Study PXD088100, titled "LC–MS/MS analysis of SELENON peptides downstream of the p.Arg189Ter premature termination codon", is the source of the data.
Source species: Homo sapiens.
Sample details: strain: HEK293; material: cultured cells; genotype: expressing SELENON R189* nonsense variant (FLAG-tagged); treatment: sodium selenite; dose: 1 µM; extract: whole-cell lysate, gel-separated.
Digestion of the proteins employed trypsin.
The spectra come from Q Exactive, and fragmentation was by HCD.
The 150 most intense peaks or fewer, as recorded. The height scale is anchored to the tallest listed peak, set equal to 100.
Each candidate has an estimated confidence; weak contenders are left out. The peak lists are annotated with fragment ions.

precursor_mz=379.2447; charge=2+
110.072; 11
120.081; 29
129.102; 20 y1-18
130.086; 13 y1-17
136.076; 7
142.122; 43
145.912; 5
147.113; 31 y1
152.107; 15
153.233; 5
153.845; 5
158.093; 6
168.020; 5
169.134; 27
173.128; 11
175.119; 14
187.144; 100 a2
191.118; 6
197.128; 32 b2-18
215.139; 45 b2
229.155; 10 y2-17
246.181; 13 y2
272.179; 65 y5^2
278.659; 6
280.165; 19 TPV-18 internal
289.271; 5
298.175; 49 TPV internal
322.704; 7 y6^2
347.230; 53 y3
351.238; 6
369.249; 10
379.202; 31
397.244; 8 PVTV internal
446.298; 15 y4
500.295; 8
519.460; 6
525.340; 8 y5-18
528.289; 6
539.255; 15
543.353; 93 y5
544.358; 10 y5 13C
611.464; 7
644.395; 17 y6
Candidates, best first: {"ITPVTVK": 0.99}
Modified residues: none | Molecular formula: C35H64N8O10 | Calculated monoisotopic mass: 756.4745 Da | Precursor error: +0.4 ppm | Share of listed intensity explained: 68% | Bonds covered: 6 of 6 | Source protein: Nucleolar and coiled-body phosphoprotein 1 (NOLC1, Q14978) | Species: Homo sapiens | Observed mass: 756.475 Da | Residues whose order the peaks leave open: none